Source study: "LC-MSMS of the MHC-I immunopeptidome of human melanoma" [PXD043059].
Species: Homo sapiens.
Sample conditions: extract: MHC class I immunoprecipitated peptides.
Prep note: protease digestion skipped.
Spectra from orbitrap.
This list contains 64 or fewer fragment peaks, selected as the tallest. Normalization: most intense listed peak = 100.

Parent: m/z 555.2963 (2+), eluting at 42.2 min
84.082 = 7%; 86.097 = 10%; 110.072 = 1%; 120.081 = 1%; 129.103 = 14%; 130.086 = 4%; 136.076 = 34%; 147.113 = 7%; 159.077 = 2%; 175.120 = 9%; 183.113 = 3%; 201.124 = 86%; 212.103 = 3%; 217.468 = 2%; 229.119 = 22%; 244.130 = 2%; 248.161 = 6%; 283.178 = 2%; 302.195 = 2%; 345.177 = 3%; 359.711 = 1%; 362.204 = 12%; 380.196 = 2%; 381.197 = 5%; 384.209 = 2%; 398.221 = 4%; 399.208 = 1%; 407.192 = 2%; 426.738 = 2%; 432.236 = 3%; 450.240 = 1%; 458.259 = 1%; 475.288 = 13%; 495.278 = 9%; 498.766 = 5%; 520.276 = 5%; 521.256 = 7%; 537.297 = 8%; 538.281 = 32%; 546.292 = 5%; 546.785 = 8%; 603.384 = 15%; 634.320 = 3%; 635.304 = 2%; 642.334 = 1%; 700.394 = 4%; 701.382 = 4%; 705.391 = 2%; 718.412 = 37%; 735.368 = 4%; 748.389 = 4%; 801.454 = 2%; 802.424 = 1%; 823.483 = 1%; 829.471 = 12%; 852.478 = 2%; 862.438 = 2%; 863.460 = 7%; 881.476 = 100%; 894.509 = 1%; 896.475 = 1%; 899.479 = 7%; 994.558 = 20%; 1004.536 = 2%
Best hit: DLYDKINTK
Posterior probability: 99%
Chemical formula: C49H80N12O17
Calculated monoisotopic mass: 1108.5764 Da
Precursor error: +1.4 ppm
Explained intensity: 76%
Bond coverage: 8 of 8
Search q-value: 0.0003
Protein: Peripheral plasma membrane protein CASK (CASK, O14936)
Measured neutral mass: 1108.578 Da
Interpreted peaks:
84.082 = 7% = Imm-K-NH3; 86.097 = 10% = Imm-L/I; 110.072 = 1% = ?; 120.081 = 1% = ?; 129.103 = 14% = y1-H2O; 130.086 = 4% = y1-NH3; 136.076 = 34% = Imm-Y; 147.113 = 7% = y1; 159.077 = 2% = ?; 175.120 = 9% = ?; 183.113 = 3% = ?; 201.124 = 86% = a2; 212.103 = 3% = ?; 217.468 = 2% = ?; 229.119 = 22% = b2; 244.130 = 2% = internal DK; 248.161 = 6% = y2; 283.178 = 2% = ?; 302.195 = 2% = y5++; 345.177 = 3% = y3-NH3; 359.711 = 1% = y6++; 362.204 = 12% = y3; 380.196 = 2% = ?; 381.197 = 5% = ?; 384.209 = 2% = ?; 398.221 = 4% = ?; 399.208 = 1% = ?; 407.192 = 2% = internal YDK; 426.738 = 2% = ?; 432.236 = 3% = y7-H2O++; 450.240 = 1% = ?; 458.259 = 1% = y4-NH3; 475.288 = 13% = y4; 495.278 = 9% = ?; 498.766 = 5% = ?; 520.276 = 5% = internal LYDK; 521.256 = 7% = ?; 537.297 = 8% = ?; 538.281 = 32% = ?; 546.292 = 5% = precursor-H2O++; 546.785 = 8% = precursor-NH3++; 603.384 = 15% = y5; 634.320 = 3% = ?; 635.304 = 2% = b5; 642.334 = 1% = ?; 700.394 = 4% = y6-H2O; 701.382 = 4% = y6-NH3; 705.391 = 2% = ?; 718.412 = 37% = y6; 735.368 = 4% = ?; 748.389 = 4% = b6; 801.454 = 2% = ?; 802.424 = 1% = ?; 823.483 = 1% = ?; 829.471 = 12% = ?; 852.478 = 2% = ?; 862.438 = 2% = b7; 863.460 = 7% = y7-H2O; 881.476 = 100% = y7; 894.509 = 1% = ?; 896.475 = 1% = ?; 899.479 = 7% = ?; 994.558 = 20% = y8; 1004.536 = 2% = ?